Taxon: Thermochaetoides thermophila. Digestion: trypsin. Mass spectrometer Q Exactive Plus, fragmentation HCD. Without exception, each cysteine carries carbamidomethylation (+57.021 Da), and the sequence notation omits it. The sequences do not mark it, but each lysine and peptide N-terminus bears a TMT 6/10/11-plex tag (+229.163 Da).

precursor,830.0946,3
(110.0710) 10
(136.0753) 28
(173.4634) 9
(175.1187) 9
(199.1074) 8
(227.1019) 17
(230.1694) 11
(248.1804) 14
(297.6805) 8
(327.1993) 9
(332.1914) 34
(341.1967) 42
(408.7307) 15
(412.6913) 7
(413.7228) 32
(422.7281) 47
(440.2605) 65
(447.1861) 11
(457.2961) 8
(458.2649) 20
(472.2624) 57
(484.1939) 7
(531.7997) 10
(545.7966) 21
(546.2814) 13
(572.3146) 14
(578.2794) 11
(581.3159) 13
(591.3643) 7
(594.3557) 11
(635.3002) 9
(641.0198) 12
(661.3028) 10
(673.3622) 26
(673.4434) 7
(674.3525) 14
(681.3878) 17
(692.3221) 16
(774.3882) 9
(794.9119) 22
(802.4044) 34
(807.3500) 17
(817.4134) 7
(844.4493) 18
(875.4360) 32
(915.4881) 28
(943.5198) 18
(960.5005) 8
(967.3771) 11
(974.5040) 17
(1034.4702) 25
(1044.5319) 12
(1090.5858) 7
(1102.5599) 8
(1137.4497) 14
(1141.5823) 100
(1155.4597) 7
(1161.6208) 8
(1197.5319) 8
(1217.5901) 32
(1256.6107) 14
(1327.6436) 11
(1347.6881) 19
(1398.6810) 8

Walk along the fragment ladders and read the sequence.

Since the precursor at m/z 830.0946 has charge 3+, its neutral mass is 2487.262 Da.

y ions: C-terminus first, starting mass water plus a proton (19.018):
y1 175.1187: +156.1009 = R
y? 572.3146: +397.1959 = a gap that this step does not resolve
y? 673.3622: +101.0476 = T
y? 802.4044: +129.0422 = E
y? 915.4881: +113.0837 = L/I
y? 1044.5319: +129.0438 = E
y? 1141.5823: +97.0504 = P
y? 1256.6107: +115.0284 = D
y? 1327.6436: +71.0329 = A
y? 1398.6810: +71.0374 = A
The last y ion falls 1089.59 short of MH+, which corresponds to a gap that this step does not resolve

b ladder from the N-terminus, baseline proton = 1.007:
b2 457.2961: +456.2888 = perhaps A + R, or L/I + N, or Q + V, after taking off the terminal +229.16 (order unknown)
b3 594.3557: +137.0596 = H
b4 681.3878: +87.0321 = S
b5 844.4493: +163.0615 = Y
b6 943.5198: +99.0705 = V
b7 1090.5858: +147.0660 = F
b8 1161.6208: +71.0350 = A
b? 1347.6881: +186.0673 = perhaps W, or A + D, or E + G (order unknown)

What the steps support is (456.2888 Da)HSYVFAADPELET(397.1959 Da)R; they leave the rest open. Leu and Ile weigh the same, so both are written L.

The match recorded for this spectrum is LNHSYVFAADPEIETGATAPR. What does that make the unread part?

Gap 456.2888 -> [+229.1629]-LN (456.290)
Gap 397.1959 -> GATAP (397.196)
The whole peptide comes to 2487.260 Da, against 2487.262 measured.

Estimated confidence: very strong
Fragment ions: 175.1187 is y1 | 572.3146 is y6 | 673.3622 is y7 | 802.4044 is y8 | 915.4881 is y9 | 1044.5319 is y10 | 1141.5823 is y11 | 1256.6107 is y12 | 1327.6436 is y13 | 1398.6810 is y14 | 457.2961 is b2 | 594.3557 is b3 | 297.6805 is b3^2 | 681.3878 is b4 | 341.1967 is b4^2 | 844.4493 is b5 | 422.7281 is b5^2 | 943.5198 is b6 | 472.2624 is b6^2 | 1090.5858 is b7 | 545.7966 is b7^2 | 1161.6208 is b8 | 581.3159 is b8^2 | 1347.6881 is b10 | 674.3525 is b10^2 | 332.1914 is b4-H2O^2 | 413.7228 is b5-H2O^2 | 199.1074 is int PE-CO | 227.1019 is int PE | 110.0710 is imm(H) | 136.0753 is imm(Y) | 230.1694 is whole tag